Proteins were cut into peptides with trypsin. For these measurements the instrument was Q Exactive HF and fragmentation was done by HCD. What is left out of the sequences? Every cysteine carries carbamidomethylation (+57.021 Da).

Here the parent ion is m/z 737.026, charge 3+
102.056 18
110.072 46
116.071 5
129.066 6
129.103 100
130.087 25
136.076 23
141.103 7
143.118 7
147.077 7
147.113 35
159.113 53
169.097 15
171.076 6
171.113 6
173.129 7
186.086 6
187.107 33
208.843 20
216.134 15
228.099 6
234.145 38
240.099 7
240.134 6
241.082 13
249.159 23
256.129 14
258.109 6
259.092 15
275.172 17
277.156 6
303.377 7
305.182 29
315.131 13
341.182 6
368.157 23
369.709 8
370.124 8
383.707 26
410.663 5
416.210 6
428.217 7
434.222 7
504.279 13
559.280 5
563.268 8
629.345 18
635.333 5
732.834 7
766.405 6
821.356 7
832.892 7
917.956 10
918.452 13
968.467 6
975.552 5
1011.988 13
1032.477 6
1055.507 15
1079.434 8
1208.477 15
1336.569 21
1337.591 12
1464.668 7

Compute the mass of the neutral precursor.
2208.056 Da, found by subtracting 1.00728 from the m/z and multiplying the difference by 3.

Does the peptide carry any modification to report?
Modifications to report: none.

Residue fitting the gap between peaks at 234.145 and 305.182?
They sit 71.037 apart, and that matches alanine (A) (residue mass 71.037).

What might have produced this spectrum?
VSSTGLSLKKEEEEEEEASK (prob. 0.99)

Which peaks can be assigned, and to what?
102.056 → imm E
129.103 → y1-H2O
130.087 → y1-NH3
143.118 → internal-GL-CO
147.113 → y1
159.113 → a2
169.097 → b2-H2O
171.113 → internal-GL
187.107 → b2
216.134 → y2-H2O
234.145 → y2
241.082 → internal-EE-H2O
256.129 → b3-H2O
259.092 → internal-EE
305.182 → y3
416.210 → y4-H2O
434.222 → y4
563.268 → y5
732.834 → y12 2+
821.356 → y7
832.892 → y14 2+
917.956 → y16 2+
918.452 → y16 2+ iso1
968.467 → y17 2+
1011.988 → y18 2+
1055.507 → y19 2+
1079.434 → y9
1208.477 → y10
1336.569 → y11
1464.668 → y12